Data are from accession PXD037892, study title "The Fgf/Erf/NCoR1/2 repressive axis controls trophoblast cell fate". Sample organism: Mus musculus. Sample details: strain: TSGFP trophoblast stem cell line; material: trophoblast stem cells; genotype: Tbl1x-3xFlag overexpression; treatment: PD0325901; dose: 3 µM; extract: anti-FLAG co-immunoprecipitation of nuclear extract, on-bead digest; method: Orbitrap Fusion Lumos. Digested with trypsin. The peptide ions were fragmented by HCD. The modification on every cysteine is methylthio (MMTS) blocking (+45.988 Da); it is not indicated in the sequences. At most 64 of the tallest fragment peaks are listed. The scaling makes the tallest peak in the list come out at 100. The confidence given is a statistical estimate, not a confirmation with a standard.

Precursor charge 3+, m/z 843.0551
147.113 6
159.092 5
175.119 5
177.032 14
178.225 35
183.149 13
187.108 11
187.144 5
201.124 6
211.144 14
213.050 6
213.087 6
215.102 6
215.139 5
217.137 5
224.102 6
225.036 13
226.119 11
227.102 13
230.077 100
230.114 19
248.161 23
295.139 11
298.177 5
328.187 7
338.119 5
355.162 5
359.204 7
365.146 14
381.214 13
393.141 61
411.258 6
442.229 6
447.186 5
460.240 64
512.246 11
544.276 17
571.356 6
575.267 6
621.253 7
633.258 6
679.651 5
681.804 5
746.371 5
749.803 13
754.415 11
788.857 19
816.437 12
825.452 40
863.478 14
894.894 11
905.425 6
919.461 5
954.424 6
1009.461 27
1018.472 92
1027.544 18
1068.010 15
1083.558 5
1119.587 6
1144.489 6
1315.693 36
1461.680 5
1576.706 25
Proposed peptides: {"DNYVPEVSALDQEIIEVDPDTK with a potassium ion in place of a proton (+37.956 Da); the site is not settled": "low"}
Assignments:
147.113  y1
187.108  internal VS
213.050  b2-NH3
213.087  internal DP
215.102  internal VD
227.102  internal PE
230.077  b2
248.161  y2
365.146  a3
393.141  b3
442.229  y4-H2O
460.240  y4
575.267  y5
905.425  y16 2+
1018.472  y18 2+
1068.010  y19 2+